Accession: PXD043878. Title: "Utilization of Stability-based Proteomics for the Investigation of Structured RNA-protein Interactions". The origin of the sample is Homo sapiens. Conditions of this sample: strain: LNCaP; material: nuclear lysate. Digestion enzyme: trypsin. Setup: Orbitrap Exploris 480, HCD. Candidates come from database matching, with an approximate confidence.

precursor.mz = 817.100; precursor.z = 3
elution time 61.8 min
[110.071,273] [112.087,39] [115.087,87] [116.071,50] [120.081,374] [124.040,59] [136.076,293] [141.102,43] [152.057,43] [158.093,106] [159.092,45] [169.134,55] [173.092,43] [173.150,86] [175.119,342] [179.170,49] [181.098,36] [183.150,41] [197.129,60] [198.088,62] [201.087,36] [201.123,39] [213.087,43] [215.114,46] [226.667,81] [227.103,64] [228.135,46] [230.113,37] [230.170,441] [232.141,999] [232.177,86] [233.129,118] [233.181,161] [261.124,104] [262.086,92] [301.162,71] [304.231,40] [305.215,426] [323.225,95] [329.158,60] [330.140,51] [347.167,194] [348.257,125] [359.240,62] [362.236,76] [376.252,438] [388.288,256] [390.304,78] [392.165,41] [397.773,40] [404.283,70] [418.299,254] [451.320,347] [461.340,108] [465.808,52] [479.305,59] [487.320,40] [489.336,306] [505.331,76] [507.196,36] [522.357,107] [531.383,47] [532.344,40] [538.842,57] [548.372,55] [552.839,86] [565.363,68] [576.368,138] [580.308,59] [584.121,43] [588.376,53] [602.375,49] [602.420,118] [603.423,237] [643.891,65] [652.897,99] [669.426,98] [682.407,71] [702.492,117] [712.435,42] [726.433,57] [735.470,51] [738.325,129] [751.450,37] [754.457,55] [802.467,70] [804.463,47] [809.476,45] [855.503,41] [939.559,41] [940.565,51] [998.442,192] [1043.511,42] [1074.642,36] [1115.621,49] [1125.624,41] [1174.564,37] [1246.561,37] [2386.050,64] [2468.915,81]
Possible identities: {"[TMTpro]-GK[TMTpro]YFVTFPYPYMN[Deamidated]GR": 0.99}
Modifications: a TMTpro tag on the N-terminus, a TMTpro tag on K2 and deamidation on N13
Molecular formula: C105[13C]14H171N21[15N]4O28S
Monoisotopic mass: 2448.2797 Da
Cleavages seen: 11 of 14
Taxon: Homo sapiens
Peak annotations: 112.087 is imm R-NH3 | 120.081 is imm F | 136.076 is imm Y | 158.093 is y1-NH3 | 175.119 is y1 | 215.114 is y2-NH3 | 232.141 is y2 | 305.215 is cleaved tag | 329.158 is y3-H2O | 330.140 is y3-NH3 | 347.167 is y3 | 362.236 is b1 | 392.165 is internal-PYM | 397.773 is b2++ | 479.305 is b3++ | 552.839 is b4++ | 602.375 is b5++ | 643.891 is b6-H2O++ | 652.897 is b6++ | 726.433 is b7++ | 738.325 is y6 | 998.442 is y8 | 1246.561 is y10